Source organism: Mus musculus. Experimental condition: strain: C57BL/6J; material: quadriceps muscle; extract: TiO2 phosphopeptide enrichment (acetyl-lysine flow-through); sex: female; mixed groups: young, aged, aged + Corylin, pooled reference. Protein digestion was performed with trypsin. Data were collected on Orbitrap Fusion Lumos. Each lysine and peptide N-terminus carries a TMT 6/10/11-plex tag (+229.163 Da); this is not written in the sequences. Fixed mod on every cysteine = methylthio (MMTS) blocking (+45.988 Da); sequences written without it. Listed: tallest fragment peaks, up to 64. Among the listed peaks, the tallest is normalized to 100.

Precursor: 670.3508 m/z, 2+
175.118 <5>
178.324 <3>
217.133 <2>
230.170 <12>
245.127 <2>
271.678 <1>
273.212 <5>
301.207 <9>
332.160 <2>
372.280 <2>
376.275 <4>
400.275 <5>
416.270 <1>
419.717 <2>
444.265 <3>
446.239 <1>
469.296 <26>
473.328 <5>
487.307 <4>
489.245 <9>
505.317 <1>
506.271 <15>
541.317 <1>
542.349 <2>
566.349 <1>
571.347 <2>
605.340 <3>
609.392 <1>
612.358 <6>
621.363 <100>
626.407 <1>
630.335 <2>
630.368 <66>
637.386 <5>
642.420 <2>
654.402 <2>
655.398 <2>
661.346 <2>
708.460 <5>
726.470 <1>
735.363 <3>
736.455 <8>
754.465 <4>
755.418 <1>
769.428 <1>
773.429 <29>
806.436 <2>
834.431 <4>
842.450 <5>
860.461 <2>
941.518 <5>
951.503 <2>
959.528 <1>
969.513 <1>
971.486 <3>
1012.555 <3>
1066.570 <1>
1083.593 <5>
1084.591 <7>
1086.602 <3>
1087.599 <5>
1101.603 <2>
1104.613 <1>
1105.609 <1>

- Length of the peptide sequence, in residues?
  The peptide is 10 residues long.

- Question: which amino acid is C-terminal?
  Arginine (R)

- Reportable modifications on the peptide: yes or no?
  Yes, as follows: phosphorylation on S3.

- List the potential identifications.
  AVS[+79.9663]PAVPFSR (secure, 99%)

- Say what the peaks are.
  {"y1": 175.118, "tag ion": 230.170, "y2-NH3": 245.127, "a1": 273.212, "b1": 301.207, "internal-PFS": 332.160, "a2": 372.280, "b2": 400.275, "b3-H3PO4": 469.296, "y4-NH3": 489.245, "y4": 506.271, "b4-H3PO4": 566.349, "y5": 605.340, "p-H3PO4^2+": 621.363, "b5-H3PO4": 637.386, "p-H2O^2+": 661.346, "b5": 735.363, "b6-H3PO4": 736.455, "y7-H2O": 755.418, "y7": 773.429, "a6": 806.436, "b6": 834.431, "y8-H3PO4": 842.450, "y9-H3PO4": 941.518}